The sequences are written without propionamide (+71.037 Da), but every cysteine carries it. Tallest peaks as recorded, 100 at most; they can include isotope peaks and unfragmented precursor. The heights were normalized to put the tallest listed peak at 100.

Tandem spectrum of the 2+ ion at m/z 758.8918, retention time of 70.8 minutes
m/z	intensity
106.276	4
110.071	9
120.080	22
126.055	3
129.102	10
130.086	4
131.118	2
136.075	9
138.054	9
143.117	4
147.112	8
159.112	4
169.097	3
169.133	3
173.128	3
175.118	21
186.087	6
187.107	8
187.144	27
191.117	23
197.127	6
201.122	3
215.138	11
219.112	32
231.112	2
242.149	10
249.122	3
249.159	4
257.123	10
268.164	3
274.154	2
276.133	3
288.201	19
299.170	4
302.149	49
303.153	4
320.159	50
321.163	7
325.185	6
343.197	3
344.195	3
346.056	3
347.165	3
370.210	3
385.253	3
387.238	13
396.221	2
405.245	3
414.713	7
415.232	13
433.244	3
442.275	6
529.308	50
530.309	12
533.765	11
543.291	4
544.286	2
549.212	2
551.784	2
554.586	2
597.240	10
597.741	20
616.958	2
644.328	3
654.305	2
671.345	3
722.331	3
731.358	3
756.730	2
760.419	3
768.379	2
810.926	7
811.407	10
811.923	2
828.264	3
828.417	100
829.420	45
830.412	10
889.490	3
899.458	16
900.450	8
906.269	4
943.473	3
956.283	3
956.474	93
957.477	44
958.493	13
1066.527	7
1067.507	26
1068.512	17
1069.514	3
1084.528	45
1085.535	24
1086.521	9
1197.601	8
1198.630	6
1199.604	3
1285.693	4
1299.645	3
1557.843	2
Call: AFTIQGAPSDSGPLR (confidence 99%)
Molecular formula: C66H105N19O22
Error: +0.6 ppm
Intensity explained: 77%
Protein: Amphiphysin (AMPH, P49418)
Position in protein: 242-256
Residues whose order the peaks leave open: A1-F2
Identified fragments: 120.080 [Imm-F], 169.097 [int AP], 175.118 [y1], 186.087 [int QG], 187.144 [int TI-CO], 191.117 [a2], 197.127 [int TI-H2O], 215.138 [int TI], 219.112 [b2], 231.112 [int FT-H2O], 242.149 [int IQ], 249.122 [int FT], 257.123 [int QGA], 268.164 [int GPL], 288.201 [y2], 299.170 [int IQG], 302.149 [b3-H2O], 303.153 [b3-H2O isotope], 320.159 [b3], 321.163 [b3 isotope], 325.185 [int TIQ-H2O], 343.197 [int TIQ], 385.253 [y3], 405.245 [a4], 414.713 [y8++], 415.232 [b4-H2O], 433.244 [b4], 442.275 [y4], 529.308 [y5], 530.309 [y5 isotope], 533.765 [y11-H2O++], 543.291 [b5-H2O], 644.328 [y6], 671.345 [b7-H2O], 731.358 [y7], 828.417 [y8], 829.420 [y8 isotope], 899.458 [y9], 956.474 [y10], 957.477 [y10 isotope], 1066.527 [y11-H2O], 1067.507 [y11-NH3], 1068.512 [y11-NH3 isotope], 1069.514 [y11-NH3 2nd isotope], 1084.528 [y11], 1085.535 [y11 isotope], 1197.601 [y12]

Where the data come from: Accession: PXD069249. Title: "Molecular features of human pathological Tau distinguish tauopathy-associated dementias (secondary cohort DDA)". Species: Homo sapiens. Recorded for this sample: material: brain tissue, Brodmann area 39; extract: sarkosyl-insoluble fraction; clinical group: progressive supranuclear palsy. Digestion enzyme: trypsin. Spectra were recorded on Q Exactive HF using HCD fragmentation.